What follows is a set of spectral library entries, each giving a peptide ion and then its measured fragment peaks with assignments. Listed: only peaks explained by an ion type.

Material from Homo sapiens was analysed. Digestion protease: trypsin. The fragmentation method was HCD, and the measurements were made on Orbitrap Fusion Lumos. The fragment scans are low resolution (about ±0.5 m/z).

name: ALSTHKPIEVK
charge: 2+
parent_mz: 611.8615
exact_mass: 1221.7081
mz: [129.10,147.12,157.13,185.10,228.17,246.12,272.06,375.30,425.87,489.42,492.27,519.84,567.37,576.32,585.25,602.81,638.31,639.42,713.52,850.46,851.55,977.53,978.46,1038.60,1039.50,1076.58]
y: [44.9,77.2,99.7,55.7,11.6,90.4,18.9,22.9,20.0,16.7,16.2,100.0,25.5,17.5,88.3,41.3,75.4,11.9,62.2,37.1,22.6,88.0,34.4,47.3,13.6,50.5]
label: ["y1-H2O","y1","a2","b2","y2-H2O","y2","b3","y3","y7 2+","b9 2+","b5-H2O","y9 2+","y5-H2O or y10-H2O 2+","y10 2+","y5","precursor-H2O 2+","b6","b6 M+1","y6","y7","y7 M+1","b9","b9 M+1","y9","y9 M+1","b10"]
How sure: high